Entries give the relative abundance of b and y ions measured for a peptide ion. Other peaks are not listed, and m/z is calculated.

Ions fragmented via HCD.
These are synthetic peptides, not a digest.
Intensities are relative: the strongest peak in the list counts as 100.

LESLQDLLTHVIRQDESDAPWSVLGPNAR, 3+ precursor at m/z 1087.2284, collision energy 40
175.119 37 y1
243.134 100 b2
246.156 10 y2
330.166 65 b3
443.250 7 b4
457.252 14 y4
514.273 50 y5
571.309 6 b5
627.357 33 y6
686.336 8 b6
726.426 15 y7
813.458 35 y8
999.537 13 y9
1006.003 5 y18^2+
1055.537 7 y19^2+
1096.590 33 y10
1124.067 9 y20^2+
1150.610 9 b10
1167.627 63 y11
1231.133 8 y22^2+
1282.654 5 y12
1287.675 7 y23^2+
1345.188 7 y24^2+
1369.686 9 y13
1498.729 12 y14

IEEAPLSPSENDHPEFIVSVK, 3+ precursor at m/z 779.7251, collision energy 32
147.113 15 y1
243.134 100 b2
246.181 9 y2
333.213 28 y3
372.177 50 b3
432.282 16 y4
443.214 14 b4
459.768 3 y8^2+
528.298 1 y9^2+
540.266 2 b5
545.366 4 y5
642.833 3 y11^2+
692.434 6 y6
707.354 3 y12^2+
750.870 7 y13^2+
799.396 74 y14^2+
821.477 2 y7
823.371 1 b15^2+
842.912 60 y15^2+
899.455 13 y16^2+
918.529 33 y8
947.981 58 y17^2+
983.499 10 y18^2+
1048.021 3 y19^2+
1055.588 14 y9
1170.615 4 y10
1284.658 5 y11
1413.701 2 y12
1500.733 3 y13
1597.786 15 y14
1684.818 3 y15
1797.902 1 y16

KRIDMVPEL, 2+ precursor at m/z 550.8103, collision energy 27
132.102 14 y1
358.197 69 y3
420.742 8 b7^2+
457.266 3 y4
485.263 23 b8^2+
513.314 5 b4
644.355 12 b5
743.423 100 b6
969.519 14 b8

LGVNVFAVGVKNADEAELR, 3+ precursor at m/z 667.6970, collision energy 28
171.113 17 b2
175.119 3 y1
270.181 11 b3
288.203 11 y2
366.680 1 y6^2+
384.224 15 b4
417.246 2 y3
459.220 1 y8^2+
483.293 11 b5
488.283 4 y4
523.267 9 y9^2+
572.801 3 y10^2+
601.312 21 y11^2+
617.325 10 y5
630.361 2 b6
650.846 19 y12^2+
686.365 35 y13^2+
692.883 1 b14^2+
701.398 2 b7
732.352 6 y6
757.404 2 b15^2+
759.899 100 y14^2+
800.466 1 b8
803.389 5 y7
809.433 28 y15^2+
857.488 2 b9
866.455 66 y16^2+
915.989 13 y17^2+
917.432 12 y8
944.500 45 y18^2+
1045.527 6 y9
1144.596 1 y10
1201.617 7 y11
1300.686 2 y12
1371.723 2 y13
1518.791 1 y14

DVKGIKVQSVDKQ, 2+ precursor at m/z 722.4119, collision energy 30
147.076 100 y1
275.171 45 y2
390.198 37 y3
400.219 24 b4
478.282 11 b9^2+
513.303 14 b5
576.299 13 y5
585.330 11 b11^2+
615.364 44 y11^2+
649.377 60 b12^2+
664.898 39 y12^2+
704.357 14 y6
740.466 11 b7
868.525 15 b8
931.521 32 y8
955.557 40 b9
1101.626 43 y10
1169.652 26 b11

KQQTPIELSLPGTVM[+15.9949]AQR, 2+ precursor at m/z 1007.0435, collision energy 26
175.119 8 y1
257.161 6 b2
303.178 2 y2
374.215 5 y3
385.219 12 b3
486.267 39 b4
521.250 6 y4
620.318 3 y5
696.404 10 b6
721.366 2 y6
764.414 5 y14^2+
778.388 4 y7
825.446 17 b7
875.440 100 y8
878.967 5 y16^2+
938.531 19 b8
942.996 9 y17^2+
988.524 16 y9
1025.563 11 b9
1075.556 32 y10
1138.647 48 b10
1188.641 23 y11
1235.699 2 b11
1317.683 14 y12
1393.769 2 b13
1430.767 2 y13
1492.837 3 b14
1527.820 72 y14
1628.868 14 y15
1756.926 8 y16
1838.968 2 b17

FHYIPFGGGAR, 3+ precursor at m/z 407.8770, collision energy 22
152.092 1 y3^2+
175.119 2 y1
180.603 5 y4^2+
209.114 7 y5^2+
246.156 2 y2
281.145 1 b4^2+
285.135 6 b2
303.178 9 y3
329.671 15 b5^2+
331.174 12 y7^2+
360.199 17 y4
417.220 100 y5
431.716 2 b7^2+
448.198 18 b3
561.282 49 b4
564.289 17 y6
658.335 19 b5
661.342 2 y7
805.403 3 b6
862.425 1 b7

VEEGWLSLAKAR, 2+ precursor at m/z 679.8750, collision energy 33
175.119 12 y1
229.118 55 b2
246.156 9 y2
323.206 2 y6^2+
358.161 7 b3
374.251 12 y3
379.748 6 y7^2+
415.182 7 b4
445.288 24 y4
472.787 6 y8^2+
501.298 17 y9^2+
558.372 24 y5
565.819 25 y10^2+
601.262 6 b5
630.341 14 y11^2+
645.404 100 y6
714.346 2 b6
758.488 92 y7
944.568 27 y8
1001.589 55 y9
1113.594 5 b10
1130.632 55 y10
1259.674 7 y11

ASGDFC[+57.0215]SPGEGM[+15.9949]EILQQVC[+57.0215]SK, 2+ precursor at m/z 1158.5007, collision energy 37
147.113 12 y1
159.076 18 b2
216.098 4 b3
234.145 29 y2
331.125 36 b4
394.175 100 y3
478.193 17 b5
493.244 46 y4
621.302 33 y5
638.224 4 b6
725.256 2 b7
749.361 27 y6
796.376 10 y14^2+
862.445 43 y7
975.529 13 y8
1104.572 7 y9
1308.629 2 y11
1494.693 2 y13
1591.745 5 y14